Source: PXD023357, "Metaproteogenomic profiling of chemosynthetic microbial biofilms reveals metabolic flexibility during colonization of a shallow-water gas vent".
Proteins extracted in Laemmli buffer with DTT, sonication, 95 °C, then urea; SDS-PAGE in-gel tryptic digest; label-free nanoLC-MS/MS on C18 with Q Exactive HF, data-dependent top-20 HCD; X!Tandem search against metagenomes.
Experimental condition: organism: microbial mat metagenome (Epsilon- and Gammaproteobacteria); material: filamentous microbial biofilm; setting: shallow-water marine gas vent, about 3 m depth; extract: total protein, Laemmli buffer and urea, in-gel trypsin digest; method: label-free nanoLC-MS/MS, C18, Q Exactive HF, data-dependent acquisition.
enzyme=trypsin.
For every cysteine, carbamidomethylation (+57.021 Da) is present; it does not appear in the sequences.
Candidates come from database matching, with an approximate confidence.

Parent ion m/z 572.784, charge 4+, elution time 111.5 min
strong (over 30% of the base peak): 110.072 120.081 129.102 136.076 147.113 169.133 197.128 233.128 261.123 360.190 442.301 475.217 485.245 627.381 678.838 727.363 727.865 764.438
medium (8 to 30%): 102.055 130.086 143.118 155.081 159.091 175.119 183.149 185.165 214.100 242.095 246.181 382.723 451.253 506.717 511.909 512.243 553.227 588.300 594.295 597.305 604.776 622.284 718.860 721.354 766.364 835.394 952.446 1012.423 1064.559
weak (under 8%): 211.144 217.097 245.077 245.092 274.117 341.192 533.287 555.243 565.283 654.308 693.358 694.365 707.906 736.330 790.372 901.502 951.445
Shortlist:
1. VPYVDFNPYEYHHGQPVVK: secure, 99%
Chemical formula: C109H150N26O29
Calculated mass: 2287.1062 Da
Matched intensity: 78%
Cleavages seen: 13 of 18
Interpreted peaks:
ion	m/z
Imm-E	102.055
Imm-H	110.072
Imm-F	120.081
y1-18	129.102
y1-17	130.086
Imm-Y	136.076
y1	147.113
a2	169.133
b2	197.128
internal PY-28	233.128
y2	246.181
internal PY	261.123
b3	360.190
y7(2+)	382.723
y4	442.301
y8(2+)	451.253
internal PYVD	475.217
y12(3+)	485.245
internal PYEY	553.227
y10-18(2+)	588.300
y10(2+)	597.305
internal PYVDF	622.284
y6	627.381
y11(2+)	678.838
a6	693.358
b6	721.354
y12(2+)	727.363
y12(2+) isotope	727.865
internal PYVDFN	736.330
y7	764.438
b7	835.394
y8	901.502
y9	1064.559